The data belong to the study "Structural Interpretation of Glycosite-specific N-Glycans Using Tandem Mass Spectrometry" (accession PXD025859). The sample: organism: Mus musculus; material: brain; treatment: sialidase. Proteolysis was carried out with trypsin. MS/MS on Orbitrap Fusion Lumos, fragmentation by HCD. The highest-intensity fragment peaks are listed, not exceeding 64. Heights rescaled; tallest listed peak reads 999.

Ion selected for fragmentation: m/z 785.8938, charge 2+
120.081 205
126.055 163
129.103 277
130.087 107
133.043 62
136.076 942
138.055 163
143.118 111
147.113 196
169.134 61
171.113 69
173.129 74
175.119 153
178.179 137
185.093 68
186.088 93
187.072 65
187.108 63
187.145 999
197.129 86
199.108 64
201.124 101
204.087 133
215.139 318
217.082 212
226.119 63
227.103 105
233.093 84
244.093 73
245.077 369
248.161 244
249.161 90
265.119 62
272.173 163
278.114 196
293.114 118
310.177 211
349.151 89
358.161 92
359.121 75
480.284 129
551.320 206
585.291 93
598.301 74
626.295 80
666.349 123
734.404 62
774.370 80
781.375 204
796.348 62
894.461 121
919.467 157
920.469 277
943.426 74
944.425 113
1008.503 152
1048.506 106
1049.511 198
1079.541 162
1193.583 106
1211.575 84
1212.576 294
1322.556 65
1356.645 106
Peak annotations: 129.103 y1-H2O | 130.087 y1-NH3 | 136.076 imm Y | 143.118 int. GI-CO | 147.113 y1 | 171.113 int. GI | 186.088 int. NA | 187.072 int. DA | 187.145 a2 | 197.129 b2-H2O | 215.139 b2 | 244.093 int. DAG | 278.114 int. YN | 310.177 y2 | 349.151 int. YNA | 359.121 int. DDAG | 480.284 y4 | 551.320 y5 | 666.349 y6 | 781.375 y7 | 894.461 y8 | 1008.503 y9 | 1079.541 y10 | 1193.583 y11 | 1356.645 y12
Candidate: TIYNANIDDAGIYK
Confidence in the match: 0.99
Mods: none
Molecular formula: C70H107N17O24
Matched intensity: 52%
Backbone bonds with an ion: 11 of 13
Peptide ends: one end was not made by the enzyme